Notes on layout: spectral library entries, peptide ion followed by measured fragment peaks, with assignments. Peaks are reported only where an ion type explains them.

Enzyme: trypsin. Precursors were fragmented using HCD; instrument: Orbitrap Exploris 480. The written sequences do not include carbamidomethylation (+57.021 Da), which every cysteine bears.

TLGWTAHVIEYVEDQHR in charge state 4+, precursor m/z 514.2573
(136.076 37%) <immonium Y>
(159.092 10%) <immonium W>
(175.119 10%) <y1+>
(187.144 100%) <a2+>
(197.128 3%) <b2-H2O+>
(209.104 5%) <AH internal>
(209.140 3%) <HV-CO internal>
(215.139 15%) <b2+>
(216.114 11%) <GW-CO internal>
(237.135 4%) <HV internal>
(244.110 9%) <GW internal>
(278.135 2%) <y4++>
(308.173 2%) <AHV internal>
(310.151 8%) <TAH internal>
(312.178 4%) <y2+>
(333.649 6%) <y5-H2O++>
(392.190 5%) <y6++>
(409.220 4%) <TAHV internal>
(423.212 3%) <y3-NH3+>
(440.237 13%) <y3+>
(479.262 2%) <HVIE internal>
(555.264 16%) <y4+>
(666.295 4%) <y5-H2O+>
(667.285 3%) <y5-NH3+>
(684.305 35%) <y5+>
(712.851 4%) <y11++>
(783.368 14%) <y6+>
(946.437 10%) <y7+>
(1075.474 8%) <y8+>
(1188.563 12%) <y9+>
(1287.631 4%) <y10+>
Match confidence: high, 99%

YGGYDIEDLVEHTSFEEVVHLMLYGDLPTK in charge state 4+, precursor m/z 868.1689
(129.102 3%) <y1-H2O+>
(130.086 2%) <y1-NH3+>
(136.076 100%) <immonium Y>
(147.113 5%) <y1+>
(193.097 16%) <a2+>
(199.108 2%) <PT internal>
(201.123 4%) <DI-CO internal>
(221.092 22%) <b2+>
(229.118 3%) <DI internal>
(248.160 3%) <y2+>
(251.150 3%) <HL internal>
(278.113 17%) <b3+>
(279.099 2%) <YD internal>
(327.202 2%) <y3-H2O+>
(336.119 6%) <GYD internal>
(345.213 24%) <y3+>
(358.161 4%) <DIE internal>
(393.140 7%) <GGYD internal>
(458.297 13%) <y4+>
(473.186 3%) <DIED internal>
(556.202 4%) <b5+>
(630.345 5%) <y6+>
(644.341 6%) <y11++>
(793.408 7%) <y7+>
(906.493 6%) <y8+>
(934.468 2%) <y24+++>
(934.798 5%) <y24+++ 13C>
(989.508 2%) <y17++>
(1010.504 3%) <y26+++>
(1037.533 14%) <y9+>
(1108.557 5%) <y19++>
(1150.616 10%) <y10+>
(1164.066 2%) <y20-H2O++>
(1173.069 7%) <y20++>
(1222.610 3%) <y21++>
(1287.670 10%) <y11+>
(1386.738 3%) <y12+>
Match confidence: high, 99%

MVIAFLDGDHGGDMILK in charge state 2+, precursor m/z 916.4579
(120.081 20%) <immonium F>
(129.102 38%) <y1-H2O+>
(130.086 22%) <y1-NH3+>
(147.113 41%) <y1+>
(203.121 84%) <a2+>
(231.116 100%) <b2+>
(260.197 30%) <y2+>
(332.200 14%) <IAF internal>
(344.201 45%) <b3+>
(415.238 24%) <b4+>
(733.393 21%) <y7+>
(870.457 33%) <y8+>
(1042.496 30%) <y10+>
(1157.526 41%) <y11+>
(1270.611 33%) <y12+>
(1328.604 11%) <b13+>
(1417.685 32%) <y13+>
(1488.718 31%) <y14+>
Match confidence: high, 99%